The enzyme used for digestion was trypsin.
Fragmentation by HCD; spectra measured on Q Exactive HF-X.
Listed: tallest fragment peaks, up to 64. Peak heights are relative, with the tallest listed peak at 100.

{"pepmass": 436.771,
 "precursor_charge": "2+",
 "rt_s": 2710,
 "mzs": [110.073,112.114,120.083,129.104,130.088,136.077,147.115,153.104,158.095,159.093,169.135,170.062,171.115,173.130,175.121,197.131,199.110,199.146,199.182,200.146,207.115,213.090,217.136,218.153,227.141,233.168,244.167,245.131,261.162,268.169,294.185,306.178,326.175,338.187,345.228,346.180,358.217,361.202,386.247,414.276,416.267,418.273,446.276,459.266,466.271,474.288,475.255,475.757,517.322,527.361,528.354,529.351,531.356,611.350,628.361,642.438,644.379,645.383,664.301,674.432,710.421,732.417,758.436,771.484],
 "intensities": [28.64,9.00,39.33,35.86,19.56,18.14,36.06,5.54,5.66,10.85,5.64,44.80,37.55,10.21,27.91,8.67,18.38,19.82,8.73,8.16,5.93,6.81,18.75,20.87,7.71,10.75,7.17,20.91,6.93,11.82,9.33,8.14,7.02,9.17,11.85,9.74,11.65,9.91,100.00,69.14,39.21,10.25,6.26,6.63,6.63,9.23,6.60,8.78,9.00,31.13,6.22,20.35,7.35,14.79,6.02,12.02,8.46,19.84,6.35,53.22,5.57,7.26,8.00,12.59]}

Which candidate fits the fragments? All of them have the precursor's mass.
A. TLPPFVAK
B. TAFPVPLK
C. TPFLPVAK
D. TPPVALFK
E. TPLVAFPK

Pick C, TPFLPVAK.

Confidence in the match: 0.99
Explained peaks: 120.08 [imm(F)]; 129.10 [y(1)-H2O]; 130.09 [y(1)-NH3]; 147.12 [y(1)]; 169.14 [int. PV-CO]; 171.12 [a(2)]; 197.13 [int. PV]; 199.11 [b(2)]; 217.14 [int. PF-CO]; 218.15 [y(2)]; 233.17 [int. FL-CO]; 245.13 [int. PF]; 261.16 [int. FL]; 268.17 [int. PVA]; 346.18 [b(3)]; 358.22 [int. PFL]; 386.25 [y(7)^2]; 414.28 [y(4)]; 459.27 [b(4)]; 527.36 [y(5)]; 674.43 [y(6)]; 771.48 [y(7)]